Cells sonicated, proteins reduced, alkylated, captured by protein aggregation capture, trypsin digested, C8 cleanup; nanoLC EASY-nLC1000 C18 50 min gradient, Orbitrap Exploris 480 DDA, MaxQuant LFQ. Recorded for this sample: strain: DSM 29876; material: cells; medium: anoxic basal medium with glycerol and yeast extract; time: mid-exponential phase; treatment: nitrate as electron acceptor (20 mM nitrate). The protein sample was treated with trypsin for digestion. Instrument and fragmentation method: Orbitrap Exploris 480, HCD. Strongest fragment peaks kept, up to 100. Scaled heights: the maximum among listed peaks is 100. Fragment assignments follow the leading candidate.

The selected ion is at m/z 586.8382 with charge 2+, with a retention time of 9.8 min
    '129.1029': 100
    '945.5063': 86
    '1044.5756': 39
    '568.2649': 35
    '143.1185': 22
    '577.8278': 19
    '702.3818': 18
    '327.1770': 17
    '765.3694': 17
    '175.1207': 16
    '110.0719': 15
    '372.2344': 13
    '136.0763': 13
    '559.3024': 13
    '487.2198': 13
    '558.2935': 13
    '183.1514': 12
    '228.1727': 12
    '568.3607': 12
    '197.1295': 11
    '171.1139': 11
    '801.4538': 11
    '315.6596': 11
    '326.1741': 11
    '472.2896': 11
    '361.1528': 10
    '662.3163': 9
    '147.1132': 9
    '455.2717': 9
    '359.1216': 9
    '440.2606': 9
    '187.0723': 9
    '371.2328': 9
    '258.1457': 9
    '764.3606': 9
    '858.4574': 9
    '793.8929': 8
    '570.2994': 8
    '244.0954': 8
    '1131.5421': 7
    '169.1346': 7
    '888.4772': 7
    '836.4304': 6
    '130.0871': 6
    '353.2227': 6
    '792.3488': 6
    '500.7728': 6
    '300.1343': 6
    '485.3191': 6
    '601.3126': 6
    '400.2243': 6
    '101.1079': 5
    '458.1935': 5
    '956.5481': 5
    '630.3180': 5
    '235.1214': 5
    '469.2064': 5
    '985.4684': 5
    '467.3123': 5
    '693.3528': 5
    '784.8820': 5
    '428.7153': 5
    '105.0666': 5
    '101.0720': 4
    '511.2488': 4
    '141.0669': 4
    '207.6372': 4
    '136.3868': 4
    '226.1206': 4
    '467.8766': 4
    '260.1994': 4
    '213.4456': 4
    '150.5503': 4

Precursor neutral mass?
Taking the proton mass 1.00728 off the m/z and then multiplying by 2 gives 1171.662 Da.

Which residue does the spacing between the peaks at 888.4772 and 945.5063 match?
Observed difference: 57.0291. Matching residue: glycine (G). Residue mass: 57.0215.

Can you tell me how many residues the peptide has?
It contains 11 residues.

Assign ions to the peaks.
175.1207 (y1 +R), 472.2896 (y4 +SPL), 702.3818 (y6 +TE), 801.4538 (y7 +V), 888.4772 (y8 +S), 945.5063 (y9 +G), 1044.5756 (y10 +V), 228.1727 (b2 +KV), 455.2717 (y4-NH3), 101.1079 (a1), 577.8278 (prec-H2O²⁺)

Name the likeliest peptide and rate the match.
KVGSVTESPLR (confidence 99%)

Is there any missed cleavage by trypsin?
1 (after K1).

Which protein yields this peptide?
Arginine utilization regulatory protein RocR (DEACI_1137, A0A8S0WMF0), residues 374 to 384.

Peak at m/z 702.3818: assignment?
Ion: y6. m/z: 702.3818. Corresponds to the last 6 residues (TESPLR), charge 1+.

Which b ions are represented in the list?
b2.